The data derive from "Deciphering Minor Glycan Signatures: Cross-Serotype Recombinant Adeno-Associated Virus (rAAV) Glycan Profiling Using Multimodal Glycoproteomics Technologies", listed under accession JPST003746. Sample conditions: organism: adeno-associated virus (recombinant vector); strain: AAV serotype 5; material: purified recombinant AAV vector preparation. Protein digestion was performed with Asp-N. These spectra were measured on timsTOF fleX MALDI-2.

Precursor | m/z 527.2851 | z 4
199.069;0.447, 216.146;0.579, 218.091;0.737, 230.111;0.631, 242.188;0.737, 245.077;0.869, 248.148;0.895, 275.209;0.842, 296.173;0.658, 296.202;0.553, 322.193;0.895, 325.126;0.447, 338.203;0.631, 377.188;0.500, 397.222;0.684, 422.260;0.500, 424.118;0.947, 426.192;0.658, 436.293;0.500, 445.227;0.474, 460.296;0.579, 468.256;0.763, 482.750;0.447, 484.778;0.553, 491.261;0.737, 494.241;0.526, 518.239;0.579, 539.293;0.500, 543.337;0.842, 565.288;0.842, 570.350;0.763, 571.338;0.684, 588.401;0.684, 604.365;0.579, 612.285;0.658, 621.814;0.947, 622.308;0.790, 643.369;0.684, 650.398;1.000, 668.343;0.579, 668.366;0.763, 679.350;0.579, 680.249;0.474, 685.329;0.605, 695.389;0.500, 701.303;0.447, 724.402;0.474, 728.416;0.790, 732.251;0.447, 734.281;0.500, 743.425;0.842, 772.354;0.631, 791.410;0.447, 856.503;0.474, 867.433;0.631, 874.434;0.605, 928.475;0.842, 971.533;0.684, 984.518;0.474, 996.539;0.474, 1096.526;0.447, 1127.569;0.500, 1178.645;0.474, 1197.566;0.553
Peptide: DEINKRTAAENEFVTLKK
Confidence: very likely
Molecular formula: C91H152N26O31 | Theoretical neutral mass: 2105.1117 Da | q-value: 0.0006 | Neutral mass: 2105.111 Da
Peak identities: y2+ (275.209), y5+ (588.401), y10+ (1178.645), b2+ (245.077), b8+ (928.475), b11++ (621.814), b9-H2O++ (491.261)